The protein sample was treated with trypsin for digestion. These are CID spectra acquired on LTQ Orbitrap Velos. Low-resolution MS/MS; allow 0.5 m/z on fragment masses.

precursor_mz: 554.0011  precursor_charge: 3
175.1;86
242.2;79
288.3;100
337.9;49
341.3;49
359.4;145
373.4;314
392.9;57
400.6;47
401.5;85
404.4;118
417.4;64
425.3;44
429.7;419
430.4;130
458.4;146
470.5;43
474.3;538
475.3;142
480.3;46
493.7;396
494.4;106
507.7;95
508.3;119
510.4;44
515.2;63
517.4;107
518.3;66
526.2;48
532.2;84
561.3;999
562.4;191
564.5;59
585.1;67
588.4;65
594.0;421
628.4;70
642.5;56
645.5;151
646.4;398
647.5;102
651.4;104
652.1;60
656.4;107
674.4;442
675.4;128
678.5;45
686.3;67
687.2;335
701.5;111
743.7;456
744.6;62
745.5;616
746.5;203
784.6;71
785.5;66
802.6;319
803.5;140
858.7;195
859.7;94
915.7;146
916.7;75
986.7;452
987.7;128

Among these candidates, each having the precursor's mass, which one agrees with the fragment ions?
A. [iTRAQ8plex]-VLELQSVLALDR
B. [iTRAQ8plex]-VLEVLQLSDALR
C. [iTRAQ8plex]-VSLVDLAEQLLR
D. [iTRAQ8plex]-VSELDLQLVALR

[iTRAQ8plex]-VLEVLQLSDALR, choice B.

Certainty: 99%
Marked peaks:
175.1 y1
288.3 y2
337.9 y6 2+
341.3 y3-H2O
359.4 y3
373.4 b4 2+
392.9 y7-H2O 2+
404.4 b1
458.4 y8 2+
474.3 y4
475.3 y4 isotope
493.7 b6 2+
507.7 y9 2+
517.4 b2
561.3 y5
562.4 y5 isotope
585.1 b8-H2O 2+
594.0 b8 2+
642.5 b9-H2O 2+
646.4 b3
647.5 b3 isotope
651.4 b9 2+
656.4 y6-H2O
674.4 y6
675.4 y6 isotope
687.2 b10 2+
743.7 b11 2+
745.5 b4
746.5 b4 isotope
802.6 y7
803.5 y7 isotope
858.7 b5
859.7 b5 isotope
915.7 y8
916.7 y8 isotope
986.7 b6
987.7 b6 isotope